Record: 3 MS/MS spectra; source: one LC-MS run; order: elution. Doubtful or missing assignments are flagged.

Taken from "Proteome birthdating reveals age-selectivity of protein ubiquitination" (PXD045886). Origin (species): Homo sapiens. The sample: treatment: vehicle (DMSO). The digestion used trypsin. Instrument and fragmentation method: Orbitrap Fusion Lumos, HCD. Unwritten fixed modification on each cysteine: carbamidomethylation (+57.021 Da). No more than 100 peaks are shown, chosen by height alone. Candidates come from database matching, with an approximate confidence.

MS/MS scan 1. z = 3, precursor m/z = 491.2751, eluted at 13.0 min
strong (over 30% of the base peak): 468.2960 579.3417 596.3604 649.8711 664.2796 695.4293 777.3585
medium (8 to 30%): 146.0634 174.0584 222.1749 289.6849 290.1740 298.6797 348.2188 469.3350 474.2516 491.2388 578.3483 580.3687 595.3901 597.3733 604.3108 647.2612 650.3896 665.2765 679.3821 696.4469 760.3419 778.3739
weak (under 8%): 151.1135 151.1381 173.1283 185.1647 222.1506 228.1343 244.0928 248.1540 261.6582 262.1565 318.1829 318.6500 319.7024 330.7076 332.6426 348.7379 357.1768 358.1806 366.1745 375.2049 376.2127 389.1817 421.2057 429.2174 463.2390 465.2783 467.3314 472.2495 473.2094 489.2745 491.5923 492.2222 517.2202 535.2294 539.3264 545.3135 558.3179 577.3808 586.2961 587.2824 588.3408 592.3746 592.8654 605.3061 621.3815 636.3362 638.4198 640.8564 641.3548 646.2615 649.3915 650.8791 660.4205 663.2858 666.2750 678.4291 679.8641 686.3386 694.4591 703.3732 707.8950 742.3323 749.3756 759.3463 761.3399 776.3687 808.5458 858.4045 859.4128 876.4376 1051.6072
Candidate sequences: unknown
Observed mass: 1470.803 Da

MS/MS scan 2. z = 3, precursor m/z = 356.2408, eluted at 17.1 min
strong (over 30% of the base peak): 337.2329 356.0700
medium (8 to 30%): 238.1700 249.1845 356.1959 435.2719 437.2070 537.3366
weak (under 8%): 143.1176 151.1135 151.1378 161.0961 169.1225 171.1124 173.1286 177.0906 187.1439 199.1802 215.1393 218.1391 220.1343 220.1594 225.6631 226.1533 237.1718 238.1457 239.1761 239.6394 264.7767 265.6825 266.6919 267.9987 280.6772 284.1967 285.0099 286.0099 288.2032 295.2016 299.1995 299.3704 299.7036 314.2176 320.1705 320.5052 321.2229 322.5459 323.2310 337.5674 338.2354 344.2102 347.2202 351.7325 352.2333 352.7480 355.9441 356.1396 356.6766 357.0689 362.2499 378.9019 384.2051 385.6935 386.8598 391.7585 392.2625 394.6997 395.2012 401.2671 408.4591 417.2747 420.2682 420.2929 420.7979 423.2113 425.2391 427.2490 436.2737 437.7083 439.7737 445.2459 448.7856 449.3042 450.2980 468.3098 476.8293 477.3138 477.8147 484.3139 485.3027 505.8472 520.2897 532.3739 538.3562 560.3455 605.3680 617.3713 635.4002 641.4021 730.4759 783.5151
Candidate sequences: no reliable match
Observed mass: 1065.701 Da

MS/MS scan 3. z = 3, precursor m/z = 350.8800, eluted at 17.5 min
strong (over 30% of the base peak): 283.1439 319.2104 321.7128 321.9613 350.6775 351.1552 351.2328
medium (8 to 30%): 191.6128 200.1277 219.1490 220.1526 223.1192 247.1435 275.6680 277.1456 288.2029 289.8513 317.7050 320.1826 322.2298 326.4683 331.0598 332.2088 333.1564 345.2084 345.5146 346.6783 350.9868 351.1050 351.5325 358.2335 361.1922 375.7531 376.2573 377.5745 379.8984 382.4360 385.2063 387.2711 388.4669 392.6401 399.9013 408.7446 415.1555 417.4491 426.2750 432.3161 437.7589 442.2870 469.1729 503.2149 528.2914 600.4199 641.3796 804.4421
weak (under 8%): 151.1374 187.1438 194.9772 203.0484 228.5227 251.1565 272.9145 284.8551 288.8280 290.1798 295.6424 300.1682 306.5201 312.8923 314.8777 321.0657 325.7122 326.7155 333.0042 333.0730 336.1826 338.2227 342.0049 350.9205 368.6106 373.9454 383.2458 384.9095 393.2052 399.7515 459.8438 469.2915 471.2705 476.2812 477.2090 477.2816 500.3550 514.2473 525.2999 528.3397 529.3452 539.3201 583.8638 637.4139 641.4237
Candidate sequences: no reliable match
Observed mass: 1049.618 Da